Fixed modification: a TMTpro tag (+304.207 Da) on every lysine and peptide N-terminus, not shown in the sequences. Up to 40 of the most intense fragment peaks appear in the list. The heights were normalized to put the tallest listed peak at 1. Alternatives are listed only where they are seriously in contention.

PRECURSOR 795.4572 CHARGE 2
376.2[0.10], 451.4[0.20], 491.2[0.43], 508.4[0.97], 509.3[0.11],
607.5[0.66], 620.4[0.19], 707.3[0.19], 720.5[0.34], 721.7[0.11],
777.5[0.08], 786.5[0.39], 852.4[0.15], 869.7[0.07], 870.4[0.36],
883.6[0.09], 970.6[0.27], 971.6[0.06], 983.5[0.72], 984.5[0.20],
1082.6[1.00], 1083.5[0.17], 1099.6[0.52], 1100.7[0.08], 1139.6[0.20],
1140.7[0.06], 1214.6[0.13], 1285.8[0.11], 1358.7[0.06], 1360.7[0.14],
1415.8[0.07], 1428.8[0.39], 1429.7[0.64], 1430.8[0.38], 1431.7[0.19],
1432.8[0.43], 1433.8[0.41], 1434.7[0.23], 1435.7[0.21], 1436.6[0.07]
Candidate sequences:
- ADESYIVGK (confidence 99%)
Modified residues: only the fixed ones
Formula: C59[13C]14H118N12[15N]4O22
Monoisotopic mass: 1588.8958 Da
Matched intensity: 69%
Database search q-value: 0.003
Protein match: Pyruvate carboxylase (Pcb, Q0E9E2)
Protein positions: 82-90
Neutral mass: 1588.900 Da
Fragment matches: 451.4 is y1, 508.4 is y2, 607.5 is y3, 720.5 is y4, 883.6 is y5, 970.6 is y6, 1099.6 is y7, 1214.6 is y8, 376.2 is b1, 491.2 is b2, 620.4 is b3, 707.3 is b4, 870.4 is b5, 983.5 is b6, 1082.6 is b7, 1139.6 is b8, 852.4 is b5-18, 786.5 is precursor-18^2+, 509.3 is y2 iso1, 721.7 is y4 iso1, 971.6 is y6 iso1, 984.5 is b6 iso1, 1083.5 is b7 iso1, 1100.7 is y7 iso1, 1140.7 is b8 iso1

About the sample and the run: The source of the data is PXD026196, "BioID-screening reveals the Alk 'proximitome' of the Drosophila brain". The material is from Drosophila melanogaster. Sample conditions: material: larval brain; extract: streptavidin pull-down of biotinylated proteins. Digestion: trypsin. MS/MS on Orbitrap Fusion Lumos, fragmentation by CID. Expect fragment mass errors of up to 0.5 m/z.